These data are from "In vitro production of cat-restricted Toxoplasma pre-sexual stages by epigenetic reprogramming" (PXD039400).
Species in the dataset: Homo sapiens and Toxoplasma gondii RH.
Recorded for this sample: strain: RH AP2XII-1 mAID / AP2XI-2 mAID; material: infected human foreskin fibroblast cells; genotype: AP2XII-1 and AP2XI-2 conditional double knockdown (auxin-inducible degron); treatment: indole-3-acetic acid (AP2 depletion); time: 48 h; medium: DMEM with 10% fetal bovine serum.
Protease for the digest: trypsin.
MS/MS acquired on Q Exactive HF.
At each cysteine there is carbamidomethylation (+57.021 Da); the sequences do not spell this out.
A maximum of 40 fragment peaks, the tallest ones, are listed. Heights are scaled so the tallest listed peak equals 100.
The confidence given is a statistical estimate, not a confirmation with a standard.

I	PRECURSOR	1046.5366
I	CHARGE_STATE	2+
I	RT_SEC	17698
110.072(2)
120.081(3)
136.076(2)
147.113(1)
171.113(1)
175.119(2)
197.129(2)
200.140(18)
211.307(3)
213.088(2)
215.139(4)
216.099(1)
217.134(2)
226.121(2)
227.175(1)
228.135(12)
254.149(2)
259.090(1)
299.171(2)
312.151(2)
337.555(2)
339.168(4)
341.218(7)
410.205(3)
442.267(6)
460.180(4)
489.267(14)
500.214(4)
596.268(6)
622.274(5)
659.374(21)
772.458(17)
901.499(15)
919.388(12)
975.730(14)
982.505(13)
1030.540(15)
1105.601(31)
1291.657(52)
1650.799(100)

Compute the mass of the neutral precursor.
M = (m/z − 1.00728) × 2 = 2091.059 Da.

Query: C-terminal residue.
It is lysine (K).

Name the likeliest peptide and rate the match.
* NILTPDFNFEELGIGGLDK | 99%

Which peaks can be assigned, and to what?
147.11 -> y1, 489.27 -> y5, 659.37 -> y7, 772.46 -> y8, 901.50 -> y9, 1030.54 -> y10, 1291.66 -> y12, 1650.80 -> y15, 228.14 -> b2, 341.22 -> b3, 442.27 -> b4, 200.14 -> a2, 171.11 -> int LG, 197.13 -> int LT-H2O, 213.09 -> int PD, 215.14 -> int LT, 227.18 -> int IL, 120.08 -> F immonium